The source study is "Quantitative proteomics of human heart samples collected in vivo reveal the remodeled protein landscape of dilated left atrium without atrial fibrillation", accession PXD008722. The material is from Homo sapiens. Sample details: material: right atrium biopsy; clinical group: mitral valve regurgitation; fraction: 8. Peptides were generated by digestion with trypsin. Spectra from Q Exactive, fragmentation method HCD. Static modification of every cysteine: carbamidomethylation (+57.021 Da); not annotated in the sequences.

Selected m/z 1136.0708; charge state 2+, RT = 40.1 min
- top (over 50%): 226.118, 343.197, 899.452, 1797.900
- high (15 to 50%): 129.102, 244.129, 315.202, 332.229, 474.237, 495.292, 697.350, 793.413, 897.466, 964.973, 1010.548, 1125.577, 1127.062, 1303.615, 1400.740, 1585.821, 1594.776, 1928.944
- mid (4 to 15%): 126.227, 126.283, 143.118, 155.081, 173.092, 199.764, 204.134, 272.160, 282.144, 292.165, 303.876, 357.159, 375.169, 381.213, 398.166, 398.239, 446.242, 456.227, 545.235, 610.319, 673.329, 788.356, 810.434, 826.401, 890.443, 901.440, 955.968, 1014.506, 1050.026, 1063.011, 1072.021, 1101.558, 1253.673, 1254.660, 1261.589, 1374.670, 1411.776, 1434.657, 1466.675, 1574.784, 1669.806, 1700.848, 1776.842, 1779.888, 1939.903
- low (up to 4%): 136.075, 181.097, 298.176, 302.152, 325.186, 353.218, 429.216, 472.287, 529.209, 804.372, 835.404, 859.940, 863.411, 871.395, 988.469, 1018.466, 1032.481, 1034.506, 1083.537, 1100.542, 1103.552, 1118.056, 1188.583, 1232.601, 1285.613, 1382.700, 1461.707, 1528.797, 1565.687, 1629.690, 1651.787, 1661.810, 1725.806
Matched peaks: y16 = 1797.900, y16++ = 899.452, b4 = 343.197, b3-H2O = 226.118, y3-NH3 = 315.202, y17++ = 964.973, y4 = 495.292, b3 = 244.129, y14 = 1585.821, y1-H2O = 129.102, y8 = 897.466, parent-H2O++ = 1127.062, y10 = 1125.577, y9 = 1010.548, y17 = 1928.944, b5 = 474.237, y3 = 332.229, y12 = 1400.740, y14++ = 793.413, y6 = 697.350, y11 = 1253.673, b12 = 1261.589, b17 = 1776.842, y16-H2O = 1779.888, y2 = 204.134, y19++ = 1050.026, y18++ = 1014.506, b13 = 1374.670, y16-H2O++ = 890.443, b5-H2O = 456.227, a5 = 446.242, y5 = 610.319, b2-H2O = 155.081, y7 = 810.434, internal YK = 292.165, internal PDGQ = 398.166, internal PDGQFK = 673.329, y17-H2O++ = 955.968, y15 = 1700.848, internal TAV = 272.160, b2 = 173.092, internal PDGQF = 545.235, b20++ = 1063.011, b15 = 1574.784, b18 = 1939.903, y20++ = 1100.542, b9 = 871.395, b14 = 1461.707, b4-H2O = 325.186, imm. Y = 136.075, b10 = 1018.466, y13 = 1528.797, b19++ = 1034.506, b16 = 1661.810, internal AVM = 302.152
Potential peptides:
1. ATAVMPDGQFKDISLSDYKGK: 0.99
PTMs: none | Chemical formula: C100H159N25O33S | Cleavages seen: 20 of 20 | Species: Homo sapiens | Stretches of unproven order: none